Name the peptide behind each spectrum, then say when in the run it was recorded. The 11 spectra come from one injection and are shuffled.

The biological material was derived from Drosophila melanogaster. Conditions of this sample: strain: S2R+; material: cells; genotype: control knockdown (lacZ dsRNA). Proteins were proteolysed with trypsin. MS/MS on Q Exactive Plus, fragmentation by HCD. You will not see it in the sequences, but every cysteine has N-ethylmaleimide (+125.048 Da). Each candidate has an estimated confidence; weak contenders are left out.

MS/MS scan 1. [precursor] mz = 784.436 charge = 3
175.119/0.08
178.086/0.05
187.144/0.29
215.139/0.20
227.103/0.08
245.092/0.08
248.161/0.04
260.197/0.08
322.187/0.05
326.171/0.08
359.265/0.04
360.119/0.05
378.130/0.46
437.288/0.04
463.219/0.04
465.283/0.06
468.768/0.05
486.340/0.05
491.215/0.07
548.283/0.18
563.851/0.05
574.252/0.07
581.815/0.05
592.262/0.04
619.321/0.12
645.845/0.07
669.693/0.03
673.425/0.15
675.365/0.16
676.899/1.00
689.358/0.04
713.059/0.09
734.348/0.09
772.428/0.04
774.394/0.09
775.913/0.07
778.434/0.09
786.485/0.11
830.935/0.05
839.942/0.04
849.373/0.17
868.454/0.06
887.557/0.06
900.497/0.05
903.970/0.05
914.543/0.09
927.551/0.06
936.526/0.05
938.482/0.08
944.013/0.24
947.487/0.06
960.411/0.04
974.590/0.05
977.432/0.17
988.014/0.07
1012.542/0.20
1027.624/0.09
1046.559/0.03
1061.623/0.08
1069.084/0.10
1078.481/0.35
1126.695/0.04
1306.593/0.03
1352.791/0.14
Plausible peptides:
1. TLLHSLRDPEQSSTIGASVVLK, probability 99%
Ion assignments:
260.197 y2
359.265 y3
673.425 y7
887.557 y9
974.590 y10
1061.623 y11
900.497 y17^2
944.013 y18^2
1012.542 y19^2
675.365 y19^3
1069.084 y20^2
713.059 y20^3
215.139 b2
465.283 b4
936.526 b8
468.768 b8^2
581.815 b10^2
645.845 b11^2
689.358 b12^2
839.942 b15^2
868.454 b16^2
903.970 b17^2
947.487 b18^2
1046.559 b20^2
774.394 b14-H2O^2
830.935 b15-H2O^2
938.482 b18-H2O^2
988.014 b19-H2O^2
187.144 a2
437.288 a4
778.434 parent-H2O^3
RT (min): 137.5

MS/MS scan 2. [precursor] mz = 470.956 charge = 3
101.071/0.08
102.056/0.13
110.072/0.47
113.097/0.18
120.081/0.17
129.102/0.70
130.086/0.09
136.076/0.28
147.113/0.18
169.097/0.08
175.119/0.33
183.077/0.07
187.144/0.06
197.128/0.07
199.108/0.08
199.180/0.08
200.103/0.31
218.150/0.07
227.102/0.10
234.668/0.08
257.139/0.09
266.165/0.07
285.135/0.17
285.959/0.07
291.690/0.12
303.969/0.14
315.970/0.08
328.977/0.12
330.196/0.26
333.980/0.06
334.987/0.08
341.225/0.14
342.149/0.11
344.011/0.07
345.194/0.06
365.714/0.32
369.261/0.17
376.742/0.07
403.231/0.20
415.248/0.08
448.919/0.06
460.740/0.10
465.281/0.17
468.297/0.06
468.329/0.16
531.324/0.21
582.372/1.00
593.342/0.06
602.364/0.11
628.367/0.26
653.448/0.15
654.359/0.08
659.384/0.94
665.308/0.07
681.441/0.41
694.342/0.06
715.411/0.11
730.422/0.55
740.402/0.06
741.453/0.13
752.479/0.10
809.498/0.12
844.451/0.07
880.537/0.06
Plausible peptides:
1. RVIVNVAGAKVER, probability 99%
Ion assignments:
175.119 y1
403.231 y3
531.324 y4
266.165 y4^2
602.364 y5
659.384 y6
330.196 y6^2
730.422 y7
365.714 y7^2
415.248 y8^2
369.261 b3
468.329 b4
234.668 b4^2
582.372 b5
291.690 b5^2
681.441 b6
341.225 b6^2
752.479 b7
376.742 b7^2
809.498 b8
880.537 b9
653.448 a6
465.281 parent-NH3^3
200.103 AGA internal
102.056 Imm-E
RT (min): 71.8

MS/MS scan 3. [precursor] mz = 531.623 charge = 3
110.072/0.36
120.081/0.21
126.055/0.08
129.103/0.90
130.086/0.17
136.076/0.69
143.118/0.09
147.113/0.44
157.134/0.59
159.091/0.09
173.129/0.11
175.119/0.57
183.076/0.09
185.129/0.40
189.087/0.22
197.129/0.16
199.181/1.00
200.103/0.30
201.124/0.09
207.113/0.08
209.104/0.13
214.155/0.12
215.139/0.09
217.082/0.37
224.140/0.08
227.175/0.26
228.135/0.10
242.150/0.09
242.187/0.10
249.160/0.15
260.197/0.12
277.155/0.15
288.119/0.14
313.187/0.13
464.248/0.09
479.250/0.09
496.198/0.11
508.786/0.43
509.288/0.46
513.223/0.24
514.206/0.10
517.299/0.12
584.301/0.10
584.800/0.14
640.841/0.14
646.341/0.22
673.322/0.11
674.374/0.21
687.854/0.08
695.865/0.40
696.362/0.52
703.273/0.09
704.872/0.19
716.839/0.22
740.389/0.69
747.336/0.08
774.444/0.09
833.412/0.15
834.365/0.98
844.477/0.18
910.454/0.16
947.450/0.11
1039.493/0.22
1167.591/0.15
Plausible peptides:
1. IAQIKETYEEQIK, probability 99%
Ion assignments:
147.113 y1
260.197 y2
517.299 y4
646.341 y5
910.454 y7
1039.493 y8
1167.591 y9
584.301 y9^2
640.841 y10^2
704.872 y11^2
740.389 y12^2
185.129 b2
313.187 b3
129.103 y1-H2O
130.086 y1-NH3
242.187 y2-H2O
695.865 y11-H2O^2
696.362 y11-NH3^2
157.134 a2
136.076 Imm-Y
RT (min): 86.3

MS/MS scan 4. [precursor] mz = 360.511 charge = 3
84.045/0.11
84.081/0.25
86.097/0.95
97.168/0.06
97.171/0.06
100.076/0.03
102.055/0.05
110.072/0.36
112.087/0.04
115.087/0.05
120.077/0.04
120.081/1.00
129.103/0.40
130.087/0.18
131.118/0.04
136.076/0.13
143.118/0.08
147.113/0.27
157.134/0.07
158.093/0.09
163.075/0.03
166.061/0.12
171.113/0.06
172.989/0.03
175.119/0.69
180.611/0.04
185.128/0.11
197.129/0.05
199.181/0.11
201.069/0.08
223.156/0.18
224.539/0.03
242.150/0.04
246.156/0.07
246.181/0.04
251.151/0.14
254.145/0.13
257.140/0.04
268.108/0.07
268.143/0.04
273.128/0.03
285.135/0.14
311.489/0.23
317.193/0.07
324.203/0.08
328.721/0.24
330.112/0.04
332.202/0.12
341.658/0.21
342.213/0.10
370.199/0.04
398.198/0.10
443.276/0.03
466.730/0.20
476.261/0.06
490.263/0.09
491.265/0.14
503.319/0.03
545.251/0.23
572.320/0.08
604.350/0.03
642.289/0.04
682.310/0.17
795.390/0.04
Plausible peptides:
1. FHIHCAAR, probability 99%
Ion assignments:
175.119 y1
246.156 y2
317.193 y3
545.251 y4
273.128 y4^2
682.310 y5
341.658 y5^2
795.390 y6
398.198 y6^2
466.730 y7^2
311.489 y7^3
285.135 b2
268.143 b4^2
158.093 y1-NH3
257.140 a2
223.156 HI-CO internal
251.151 HI internal
86.097 Imm-L/I
110.072 Imm-H
112.087 Imm-R-NH3
120.081 Imm-F
RT (min): 65.7

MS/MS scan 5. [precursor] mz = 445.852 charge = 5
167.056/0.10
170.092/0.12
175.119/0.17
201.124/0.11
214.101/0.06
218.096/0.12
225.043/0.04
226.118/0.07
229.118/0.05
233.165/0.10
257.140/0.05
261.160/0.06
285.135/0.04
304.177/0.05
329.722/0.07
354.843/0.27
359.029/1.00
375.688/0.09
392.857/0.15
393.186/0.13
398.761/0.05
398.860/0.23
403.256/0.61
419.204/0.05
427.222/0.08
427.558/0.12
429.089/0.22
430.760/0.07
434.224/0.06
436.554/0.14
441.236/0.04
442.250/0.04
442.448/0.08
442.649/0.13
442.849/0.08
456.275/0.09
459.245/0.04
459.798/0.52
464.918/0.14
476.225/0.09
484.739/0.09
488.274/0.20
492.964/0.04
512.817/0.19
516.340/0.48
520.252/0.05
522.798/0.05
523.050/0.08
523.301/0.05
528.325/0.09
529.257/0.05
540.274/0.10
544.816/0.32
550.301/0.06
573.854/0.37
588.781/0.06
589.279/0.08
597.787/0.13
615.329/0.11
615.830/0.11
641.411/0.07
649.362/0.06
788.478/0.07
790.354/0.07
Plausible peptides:
1. HFRPPDSNKDLLFILTRR, probability 99%
Ion assignments:
175.119 y1
329.722 y5^2
403.256 y6^2
459.798 y7^2
516.340 y8^2
573.854 y9^2
285.135 b2
441.236 b3
375.688 b6^2
419.204 b7^2
476.225 b8^2
540.274 b9^2
597.787 b10^2
398.860 b10^3
436.554 b11^3
528.325 y4-NH3
641.411 y5-NH3
788.478 y6-NH3
588.781 b10-H2O^2
589.279 b10-NH3^2
257.140 a2
442.250 parent-H2O^5
442.448 parent-NH3^5
201.124 DL-CO internal
229.118 DL internal
233.165 LF-CO internal
261.160 LF internal
304.177 FR internal
442.649 parent-NH3^5+i
442.849 parent-NH3^5+2i
RT (min): 147.5

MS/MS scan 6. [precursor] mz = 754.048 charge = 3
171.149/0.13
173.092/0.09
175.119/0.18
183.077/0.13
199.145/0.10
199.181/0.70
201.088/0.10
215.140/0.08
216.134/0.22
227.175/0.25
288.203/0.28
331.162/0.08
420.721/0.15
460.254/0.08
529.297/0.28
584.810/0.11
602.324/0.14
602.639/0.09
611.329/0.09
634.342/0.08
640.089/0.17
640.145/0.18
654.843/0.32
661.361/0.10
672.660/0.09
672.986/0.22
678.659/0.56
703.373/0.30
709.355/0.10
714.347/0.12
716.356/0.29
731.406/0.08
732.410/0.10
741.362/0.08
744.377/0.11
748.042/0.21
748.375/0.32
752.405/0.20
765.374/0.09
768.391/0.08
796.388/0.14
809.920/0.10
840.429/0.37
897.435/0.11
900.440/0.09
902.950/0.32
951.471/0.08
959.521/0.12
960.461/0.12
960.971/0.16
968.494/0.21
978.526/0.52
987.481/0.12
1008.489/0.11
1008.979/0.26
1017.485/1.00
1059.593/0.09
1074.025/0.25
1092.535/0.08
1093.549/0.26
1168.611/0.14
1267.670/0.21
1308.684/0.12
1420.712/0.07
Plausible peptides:
1. ILNDGEDHVVTVQHTQGELR, probability 99%
Ion assignments:
175.119 y1
288.203 y2
602.324 y5
703.373 y6
840.429 y7
420.721 y7^2
968.494 y8
1168.611 y10
584.810 y10^2
1267.670 y11
634.342 y11^2
752.405 y13^2
809.920 y14^2
902.950 y16^2
960.461 y17^2
1017.485 y18^2
678.659 y18^3
1074.025 y19^2
716.356 y19^3
227.175 b2
1092.535 b10
1420.712 b13
951.471 y8-NH3
1008.489 y18-H2O^2
1008.979 y18-NH3^2
199.181 a2
748.042 parent-H2O^3
748.375 parent-NH3^3
171.149 VV-CO internal
199.145 VV internal
960.971 y17^2+i
RT (min): 90.9

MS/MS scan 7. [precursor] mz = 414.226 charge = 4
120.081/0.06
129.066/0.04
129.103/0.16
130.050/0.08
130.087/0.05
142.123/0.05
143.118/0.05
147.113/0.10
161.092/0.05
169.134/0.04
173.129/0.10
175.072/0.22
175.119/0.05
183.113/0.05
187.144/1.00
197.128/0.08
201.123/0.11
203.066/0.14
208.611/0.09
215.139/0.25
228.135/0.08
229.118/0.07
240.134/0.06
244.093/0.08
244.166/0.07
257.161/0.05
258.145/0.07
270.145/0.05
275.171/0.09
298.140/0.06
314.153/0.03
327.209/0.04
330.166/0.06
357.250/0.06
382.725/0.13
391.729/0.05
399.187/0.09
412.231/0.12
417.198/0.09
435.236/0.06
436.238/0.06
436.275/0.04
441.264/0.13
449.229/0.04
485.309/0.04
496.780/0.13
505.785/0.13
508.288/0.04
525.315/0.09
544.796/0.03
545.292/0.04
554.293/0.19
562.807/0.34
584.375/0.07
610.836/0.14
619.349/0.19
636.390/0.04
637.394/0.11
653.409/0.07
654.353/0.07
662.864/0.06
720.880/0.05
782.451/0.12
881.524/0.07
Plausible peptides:
1. TIDSLNEVEKLHQK, probability 99%
Ion assignments:
147.113 y1
275.171 y2
412.231 y3
525.315 y4
653.409 y5
327.209 y5^2
782.451 y6
391.729 y6^2
881.524 y7
441.264 y7^2
505.785 y8^2
562.807 y9^2
619.349 y10^2
662.864 y11^2
215.139 b2
330.166 b3
417.198 b4
129.103 y1-H2O
130.087 y1-NH3
257.161 y2-H2O
258.145 y2-NH3
508.288 y4-NH3
382.725 y6-H2O^2
496.780 y8-H2O^2
554.293 y9-NH3^2
610.836 y10-NH3^2
654.353 y11-NH3^2
197.128 b2-H2O
399.187 b4-H2O
187.144 a2
173.129 SL-CO internal
175.072 DS-CO internal
183.113 SL-H2O internal
201.123 SL internal
203.066 DS internal
228.135 LN internal
229.118 ID internal
244.093 NE internal
RT (min): 93.4

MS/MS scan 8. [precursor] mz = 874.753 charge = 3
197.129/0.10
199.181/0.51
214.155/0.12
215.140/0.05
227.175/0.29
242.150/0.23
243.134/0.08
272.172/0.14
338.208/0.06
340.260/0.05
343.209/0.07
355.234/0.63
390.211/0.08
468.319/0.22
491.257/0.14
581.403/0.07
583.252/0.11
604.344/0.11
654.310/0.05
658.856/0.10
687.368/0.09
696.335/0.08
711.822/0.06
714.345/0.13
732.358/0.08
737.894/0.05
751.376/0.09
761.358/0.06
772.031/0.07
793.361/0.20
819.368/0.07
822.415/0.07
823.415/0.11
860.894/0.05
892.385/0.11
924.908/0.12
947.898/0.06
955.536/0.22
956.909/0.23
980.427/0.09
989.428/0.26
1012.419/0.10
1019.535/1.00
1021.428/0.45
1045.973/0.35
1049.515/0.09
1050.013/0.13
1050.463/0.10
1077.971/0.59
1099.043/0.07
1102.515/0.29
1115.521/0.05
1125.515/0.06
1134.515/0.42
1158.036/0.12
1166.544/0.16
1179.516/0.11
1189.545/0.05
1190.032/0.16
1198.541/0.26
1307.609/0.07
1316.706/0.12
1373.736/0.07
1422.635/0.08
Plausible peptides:
1. LLQLLEEM[Oxidation]DVDKECAM[Oxidation]LTTNR, probability 99%
Ion assignments:
390.211 y3
491.257 y4
604.344 y5
751.376 y6
822.415 y7
1050.463 y8
1179.516 y9
1307.609 y10
654.310 y10^2
1422.635 y11
711.822 y11^2
761.358 y12^2
892.385 y14^2
956.909 y15^2
1021.428 y16^2
1077.971 y17^2
1134.515 y18^2
1198.541 y19^2
227.175 b2
355.234 b3
468.319 b4
581.403 b5
1115.521 y9-CH4SO
924.908 y15-CH4SO^2
947.898 y15-H2O^2
989.428 y16-CH4SO^2
1012.419 y16-H2O^2
1045.973 y17-CH4SO^2
1102.515 y18-CH4SO^2
1125.515 y18-H2O^2
1166.544 y19-CH4SO^2
1189.545 y19-H2O^2
1190.032 y19-NH3^2
338.208 b3-NH3
199.181 a2
197.129 LT-H2O internal
214.155 LQ-CO internal
215.140 LT internal
242.150 LQ internal
243.134 LE internal
RT (min): 186.0

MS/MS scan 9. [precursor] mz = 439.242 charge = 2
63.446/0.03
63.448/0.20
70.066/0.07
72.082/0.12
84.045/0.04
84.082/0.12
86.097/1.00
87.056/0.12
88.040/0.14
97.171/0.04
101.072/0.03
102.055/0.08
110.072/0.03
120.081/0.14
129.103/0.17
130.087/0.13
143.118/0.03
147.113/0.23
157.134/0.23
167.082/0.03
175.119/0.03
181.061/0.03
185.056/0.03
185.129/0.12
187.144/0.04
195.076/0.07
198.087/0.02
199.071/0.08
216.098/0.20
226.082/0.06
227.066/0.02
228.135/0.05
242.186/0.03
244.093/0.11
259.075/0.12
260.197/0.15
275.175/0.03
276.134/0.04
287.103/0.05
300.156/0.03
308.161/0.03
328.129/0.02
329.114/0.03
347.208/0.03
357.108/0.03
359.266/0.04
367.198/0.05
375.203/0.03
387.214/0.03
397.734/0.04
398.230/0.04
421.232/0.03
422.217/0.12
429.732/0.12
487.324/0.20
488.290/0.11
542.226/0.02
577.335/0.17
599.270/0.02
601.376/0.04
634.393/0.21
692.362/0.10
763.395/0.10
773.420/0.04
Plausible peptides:
1. NEFGAVLK, probability 99%
Ion assignments:
147.113 y1
260.197 y2
359.266 y3
487.324 y5
634.393 y6
244.093 b2
129.103 y1-H2O
130.087 y1-NH3
242.186 y2-H2O
226.082 b2-H2O
227.066 b2-NH3
87.056 a1
216.098 a2
228.135 GAV internal
276.134 FGA internal
375.203 FGAV internal
72.082 Imm-V
84.045 Imm-E-H2O
84.082 Imm-K-NH3
86.097 Imm-L/I
102.055 Imm-E
120.081 Imm-F
RT (min): 95.7

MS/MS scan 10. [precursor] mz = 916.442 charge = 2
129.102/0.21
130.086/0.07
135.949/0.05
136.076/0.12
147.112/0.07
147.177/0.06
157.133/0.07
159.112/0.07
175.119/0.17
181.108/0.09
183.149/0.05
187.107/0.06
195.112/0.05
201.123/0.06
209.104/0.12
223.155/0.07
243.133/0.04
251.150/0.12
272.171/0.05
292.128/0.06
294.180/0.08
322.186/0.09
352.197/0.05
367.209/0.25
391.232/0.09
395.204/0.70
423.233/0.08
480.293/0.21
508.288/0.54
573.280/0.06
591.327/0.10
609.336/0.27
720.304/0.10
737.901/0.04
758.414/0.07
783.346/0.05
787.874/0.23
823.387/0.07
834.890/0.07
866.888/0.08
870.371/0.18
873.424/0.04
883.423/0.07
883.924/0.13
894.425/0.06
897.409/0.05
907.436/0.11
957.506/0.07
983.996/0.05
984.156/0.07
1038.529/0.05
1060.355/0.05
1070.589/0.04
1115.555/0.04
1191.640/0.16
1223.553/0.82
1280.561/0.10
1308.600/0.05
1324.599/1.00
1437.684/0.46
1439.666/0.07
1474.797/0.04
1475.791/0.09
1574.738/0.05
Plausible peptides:
1. SVAHITPYNFEACVR, probability 99%
Ion assignments:
175.119 y1
573.280 y4
1223.553 y9
1324.599 y10
1437.684 y11
1574.738 y12
787.874 y12^2
823.387 y13^2
187.107 b2
395.204 b4
508.288 b5
609.336 b6
591.327 b6-H2O
159.112 a2
367.209 a4
480.293 a5
907.436 parent-H2O^2
181.108 AH-CO internal
209.104 AH internal
223.155 HI-CO internal
251.150 HI internal
322.186 AHI internal
352.197 HIT internal
423.233 AHIT internal
136.076 Imm-Y
RT (min): 155.8

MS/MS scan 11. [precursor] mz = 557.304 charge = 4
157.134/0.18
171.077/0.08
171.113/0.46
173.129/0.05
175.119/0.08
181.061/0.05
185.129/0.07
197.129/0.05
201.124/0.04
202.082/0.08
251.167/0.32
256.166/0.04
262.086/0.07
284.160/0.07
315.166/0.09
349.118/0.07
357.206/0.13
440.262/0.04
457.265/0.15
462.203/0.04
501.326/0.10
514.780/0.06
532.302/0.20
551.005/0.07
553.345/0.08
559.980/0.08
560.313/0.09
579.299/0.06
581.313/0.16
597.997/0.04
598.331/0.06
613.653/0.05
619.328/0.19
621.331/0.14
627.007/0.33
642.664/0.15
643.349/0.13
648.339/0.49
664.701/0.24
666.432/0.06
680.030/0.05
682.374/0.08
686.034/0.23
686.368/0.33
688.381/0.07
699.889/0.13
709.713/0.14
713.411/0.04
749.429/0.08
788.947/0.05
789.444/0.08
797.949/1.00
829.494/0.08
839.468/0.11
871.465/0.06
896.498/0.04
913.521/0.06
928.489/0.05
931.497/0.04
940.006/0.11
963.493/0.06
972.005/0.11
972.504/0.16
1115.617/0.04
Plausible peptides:
1. VALSNM[Oxidation]PVIKEDSLPDGLRR, probability 99%
Ion assignments:
175.119 y1
501.326 y4
251.167 y4^2
713.411 y6
357.206 y6^2
913.521 y8
457.265 y8^2
514.780 y9^2
579.299 y10^2
643.349 y11^2
699.889 y12^2
749.429 y13^2
797.949 y14^2
532.302 y14^3
871.465 y15^2
581.313 y15^3
928.489 y16^2
619.328 y16^3
972.005 y17^2
648.339 y17^3
686.034 y18^3
709.713 y19^3
171.113 b2
896.498 y8-NH3
788.947 y14-H2O^2
839.468 y15-CH4SO^2
940.006 y17-CH4SO^2
963.493 y17-NH3^2
157.134 AL-CO internal
173.129 LS-CO internal
185.129 AL internal
197.129 PV internal
201.124 LS internal
202.082 SN internal
262.086 NM[Oxidation] internal
315.166 LSN internal
349.118 SNM[Oxidation] internal
462.203 LSNM[Oxidation] internal
682.374 PVIKED internal
686.368 y18^3+i
789.444 y14-H2O^2+i
972.504 y17^2+i
RT (min): 122.4